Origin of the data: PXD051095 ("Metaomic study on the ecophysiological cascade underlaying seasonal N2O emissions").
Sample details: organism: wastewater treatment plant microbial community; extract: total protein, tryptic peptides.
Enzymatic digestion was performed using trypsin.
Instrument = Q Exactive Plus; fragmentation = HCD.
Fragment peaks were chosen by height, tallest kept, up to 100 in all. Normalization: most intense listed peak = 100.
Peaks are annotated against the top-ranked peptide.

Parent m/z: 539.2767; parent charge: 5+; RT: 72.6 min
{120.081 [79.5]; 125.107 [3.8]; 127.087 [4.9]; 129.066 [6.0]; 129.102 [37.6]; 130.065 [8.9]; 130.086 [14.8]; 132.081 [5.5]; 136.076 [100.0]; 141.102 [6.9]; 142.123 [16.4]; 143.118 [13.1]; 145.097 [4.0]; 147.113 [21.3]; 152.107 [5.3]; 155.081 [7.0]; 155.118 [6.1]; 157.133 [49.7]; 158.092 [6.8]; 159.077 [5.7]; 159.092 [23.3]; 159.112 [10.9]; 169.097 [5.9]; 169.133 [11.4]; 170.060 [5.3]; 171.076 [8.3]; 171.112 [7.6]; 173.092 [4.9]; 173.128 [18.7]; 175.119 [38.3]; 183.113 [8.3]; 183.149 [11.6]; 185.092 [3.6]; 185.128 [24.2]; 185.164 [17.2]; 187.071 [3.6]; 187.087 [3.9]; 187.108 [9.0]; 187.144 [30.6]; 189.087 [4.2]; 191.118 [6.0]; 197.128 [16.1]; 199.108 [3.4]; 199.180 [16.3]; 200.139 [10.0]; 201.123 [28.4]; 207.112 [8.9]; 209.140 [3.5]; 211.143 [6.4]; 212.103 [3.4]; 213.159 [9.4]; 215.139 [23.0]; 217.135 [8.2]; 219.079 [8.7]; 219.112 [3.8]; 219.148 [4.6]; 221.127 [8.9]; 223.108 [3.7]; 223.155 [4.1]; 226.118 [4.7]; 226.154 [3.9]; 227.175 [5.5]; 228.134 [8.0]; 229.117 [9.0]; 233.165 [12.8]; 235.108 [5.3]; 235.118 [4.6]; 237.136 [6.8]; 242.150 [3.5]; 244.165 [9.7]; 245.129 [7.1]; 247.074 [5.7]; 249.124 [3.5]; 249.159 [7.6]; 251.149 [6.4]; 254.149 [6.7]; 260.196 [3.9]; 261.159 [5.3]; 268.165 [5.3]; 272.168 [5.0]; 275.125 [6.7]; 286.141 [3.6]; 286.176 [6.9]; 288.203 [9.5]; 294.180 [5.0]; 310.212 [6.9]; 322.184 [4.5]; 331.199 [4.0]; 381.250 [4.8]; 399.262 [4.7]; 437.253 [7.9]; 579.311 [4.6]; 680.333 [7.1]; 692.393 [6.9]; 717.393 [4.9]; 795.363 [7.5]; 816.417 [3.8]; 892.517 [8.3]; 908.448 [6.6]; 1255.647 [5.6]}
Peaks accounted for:
mz,ion
136.08,immonium Y
158.09,y1-NH3
175.12,y1
187.14,a2
197.13,b2-H2O
215.14,b2
268.17,int. TLA-H2O
286.18,int. TLA
310.21,b3-H2O
381.25,b4-H2O
399.26,b4
437.25,y3
680.33,y5
795.36,y6
908.45,y7
1255.65,y10
Putative peptide: LTLALYATGSGDHHPLHLDQDYVR - 0.90
PTMs: none; Calculated mass: 2691.3405 Da; Share of listed intensity explained: 26%; Bonds covered: 8 of 23; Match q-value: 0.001; Precursor neutral mass: 2691.347 Da; Order not shown by the fragments: L1-T2, L3-A4, L5-H14, P15-H17, Q20-D21, Y22-V23